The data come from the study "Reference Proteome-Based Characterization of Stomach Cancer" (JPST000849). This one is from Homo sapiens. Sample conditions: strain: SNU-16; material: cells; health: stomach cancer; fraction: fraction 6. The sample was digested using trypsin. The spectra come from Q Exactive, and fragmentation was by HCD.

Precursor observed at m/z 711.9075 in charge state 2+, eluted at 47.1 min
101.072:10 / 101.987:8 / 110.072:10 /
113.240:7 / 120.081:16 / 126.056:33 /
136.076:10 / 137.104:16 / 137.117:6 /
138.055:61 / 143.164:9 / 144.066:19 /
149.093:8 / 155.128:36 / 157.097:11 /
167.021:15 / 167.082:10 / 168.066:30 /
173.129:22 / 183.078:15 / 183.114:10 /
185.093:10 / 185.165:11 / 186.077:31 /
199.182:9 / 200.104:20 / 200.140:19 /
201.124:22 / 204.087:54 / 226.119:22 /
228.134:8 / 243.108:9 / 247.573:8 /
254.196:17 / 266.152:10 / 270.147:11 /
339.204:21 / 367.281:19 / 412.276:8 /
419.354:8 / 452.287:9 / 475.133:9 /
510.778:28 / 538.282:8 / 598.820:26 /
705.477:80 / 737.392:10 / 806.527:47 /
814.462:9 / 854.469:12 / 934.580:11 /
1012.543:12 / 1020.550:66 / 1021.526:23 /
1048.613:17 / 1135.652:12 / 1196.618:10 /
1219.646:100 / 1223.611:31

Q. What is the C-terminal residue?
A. Lysine, symbol K.

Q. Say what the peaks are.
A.
- y1 +K(+8.01), 155.128
- y2 +V, 254.196
- y3 +L, 367.281
- y6 +PQI, 705.477
- y7 +T, 806.527
- y8 +Q, 934.580
- y9 +N, 1048.613
- y10 +S, 1135.652
- b2 +IS, 201.124
- y1-H2O, 137.117
- b2-H2O, 183.114
- b3-H2O, 270.147
- a2, 173.129
- internal PQI, 339.204
- internal PQIL, 452.287
- immonium Q, 101.072

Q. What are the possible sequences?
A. ISSSNQTPQILVK(+8.01), probability 99%

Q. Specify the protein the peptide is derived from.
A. A-kinase anchor protein 9 (AKAP9, Q99996), residues 2788 to 2800.

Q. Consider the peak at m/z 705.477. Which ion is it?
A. m/z: 705.477 | Ion: y6 | Description: the last 6 residues (PQILVK), charge 1+

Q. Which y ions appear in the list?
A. y1, y2, y3, y6, y7, y8, y9 and y10.

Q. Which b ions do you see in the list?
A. b2.